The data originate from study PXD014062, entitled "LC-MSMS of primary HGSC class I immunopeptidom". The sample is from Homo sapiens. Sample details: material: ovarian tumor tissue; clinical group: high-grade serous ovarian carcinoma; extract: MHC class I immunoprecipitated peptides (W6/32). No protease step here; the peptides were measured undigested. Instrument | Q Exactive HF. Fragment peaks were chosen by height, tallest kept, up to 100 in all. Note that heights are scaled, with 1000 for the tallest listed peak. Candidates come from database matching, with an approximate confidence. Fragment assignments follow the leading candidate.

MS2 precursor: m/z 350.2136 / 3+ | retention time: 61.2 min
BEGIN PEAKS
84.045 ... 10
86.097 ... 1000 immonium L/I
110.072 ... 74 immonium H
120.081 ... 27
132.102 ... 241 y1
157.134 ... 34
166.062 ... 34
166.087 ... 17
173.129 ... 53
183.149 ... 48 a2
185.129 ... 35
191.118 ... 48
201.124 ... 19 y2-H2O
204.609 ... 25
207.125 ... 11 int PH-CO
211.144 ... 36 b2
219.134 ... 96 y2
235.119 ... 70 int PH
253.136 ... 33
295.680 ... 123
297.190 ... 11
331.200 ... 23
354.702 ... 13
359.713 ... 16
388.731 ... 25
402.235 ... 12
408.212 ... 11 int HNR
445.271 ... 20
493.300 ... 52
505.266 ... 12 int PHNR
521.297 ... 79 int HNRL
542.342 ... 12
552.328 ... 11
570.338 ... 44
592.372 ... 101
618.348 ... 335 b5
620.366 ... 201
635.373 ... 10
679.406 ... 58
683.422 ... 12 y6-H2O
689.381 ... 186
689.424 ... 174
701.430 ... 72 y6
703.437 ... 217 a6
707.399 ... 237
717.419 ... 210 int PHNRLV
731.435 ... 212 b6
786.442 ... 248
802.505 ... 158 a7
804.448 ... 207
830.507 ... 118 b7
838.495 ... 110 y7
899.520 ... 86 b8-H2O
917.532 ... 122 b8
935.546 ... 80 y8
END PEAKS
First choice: LPHNRLVSL [99%]
Chemical formula: C47H81N15O12; Monoisotopic mass: 1047.6189 Da; Mass error: +0.1 ppm; Intensity explained: 62%; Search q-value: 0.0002